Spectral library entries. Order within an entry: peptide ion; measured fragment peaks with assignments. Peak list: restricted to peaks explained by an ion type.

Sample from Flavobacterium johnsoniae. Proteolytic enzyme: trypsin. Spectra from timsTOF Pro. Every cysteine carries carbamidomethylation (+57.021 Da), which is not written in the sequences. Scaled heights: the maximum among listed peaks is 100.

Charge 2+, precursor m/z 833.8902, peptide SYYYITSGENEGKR
360.232 10 y3+
414.161 38 b3+
429.708 8 y8-H2O++
489.278 7 y4+
577.226 16 b4+
662.319 12 a5+
672.296 17 b5-H2O+
690.320 7 b5+
708.839 21 y12++
772.353 14 y7-NH3+
789.380 16 y7+
791.361 11 b6+
876.410 21 y8+
959.451 17 y9-H2O+
960.420 7 y9-NH3+
977.465 100 y9+
1253.620 14 y11+
Confidence: high

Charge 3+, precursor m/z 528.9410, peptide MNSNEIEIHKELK
389.240 9 y3+
517.333 12 y4+
569.828 12 y9++
626.843 9 y10++
654.399 15 y5+
661.362 12 y11-H2O++
670.360 29 y11++
710.861 10 b12-H2O++
727.383 58 y12++
896.518 100 y7+
1009.594 7 y8+
1010.594 7 y8+ isotope
1435.745 63 y12-H2O+
Confidence: high

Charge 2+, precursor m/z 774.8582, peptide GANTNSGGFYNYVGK
243.111 14 b3+
303.201 10 y3+
326.145 15 b4-H2O+
344.159 9 b4+
466.262 10 y4+
545.227 39 b6+
584.236 10 b7-H2O+
588.246 10 int FYNY
594.778 10 y11-NH3++
702.323 23 y13-NH3++
743.370 25 y6+
746.353 9 y14++
766.348 43 precursor-NH3++
890.447 21 y7+
1004.485 54 y9+
1083.444 16 b11+
1091.514 65 y10+
1188.547 10 y11-NH3+
1205.561 49 y11+
1327.555 41 b13-H2O+
1345.592 16 b13+
1548.706 100 precursor+
Confidence: high